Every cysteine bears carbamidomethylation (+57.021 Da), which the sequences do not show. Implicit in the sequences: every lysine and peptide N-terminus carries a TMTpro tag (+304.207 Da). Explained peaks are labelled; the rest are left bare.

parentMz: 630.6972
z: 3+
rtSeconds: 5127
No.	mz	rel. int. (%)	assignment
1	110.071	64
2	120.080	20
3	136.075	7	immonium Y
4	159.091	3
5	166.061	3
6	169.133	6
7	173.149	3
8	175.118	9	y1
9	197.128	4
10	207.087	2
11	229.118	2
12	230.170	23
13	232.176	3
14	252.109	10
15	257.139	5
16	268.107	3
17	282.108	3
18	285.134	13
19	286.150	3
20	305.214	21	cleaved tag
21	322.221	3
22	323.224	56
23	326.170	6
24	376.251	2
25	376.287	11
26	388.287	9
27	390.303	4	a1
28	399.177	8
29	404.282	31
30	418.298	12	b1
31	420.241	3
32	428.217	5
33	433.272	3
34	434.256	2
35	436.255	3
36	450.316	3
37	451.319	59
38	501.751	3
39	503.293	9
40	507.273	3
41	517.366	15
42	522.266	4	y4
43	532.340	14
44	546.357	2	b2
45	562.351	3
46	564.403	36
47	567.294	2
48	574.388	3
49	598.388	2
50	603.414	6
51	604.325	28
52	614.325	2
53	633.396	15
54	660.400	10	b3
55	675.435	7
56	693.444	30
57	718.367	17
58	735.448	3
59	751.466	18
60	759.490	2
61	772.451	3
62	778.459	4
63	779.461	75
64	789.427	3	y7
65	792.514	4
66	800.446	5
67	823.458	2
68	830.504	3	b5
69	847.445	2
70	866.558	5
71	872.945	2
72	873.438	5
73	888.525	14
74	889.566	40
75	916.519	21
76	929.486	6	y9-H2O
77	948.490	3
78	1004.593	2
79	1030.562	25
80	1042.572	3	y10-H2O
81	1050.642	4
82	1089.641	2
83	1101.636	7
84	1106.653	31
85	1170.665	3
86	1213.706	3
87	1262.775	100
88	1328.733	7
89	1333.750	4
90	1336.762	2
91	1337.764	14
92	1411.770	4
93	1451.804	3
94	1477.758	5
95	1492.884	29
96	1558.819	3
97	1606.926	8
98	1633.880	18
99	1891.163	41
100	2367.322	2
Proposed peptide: LQNVAITGPAVPYSR
Estimated probability: 0.90
Share of listed intensity explained: 7%
Bond coverage: 7 of 14
Source protein: E3 ubiquitin-protein ligase NEDD4 (Nedd4, P46935)
Taxon: Mus musculus
Precursor neutral mass: 1889.070 Da

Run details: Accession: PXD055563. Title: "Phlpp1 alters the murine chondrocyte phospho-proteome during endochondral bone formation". Sample species: Mus musculus. Sample details: material: chondrocytes; extract: total protein (unenriched); fraction: 12. The proteins had been digested by trypsin. The instrument in this experiment was Orbitrap Fusion Lumos.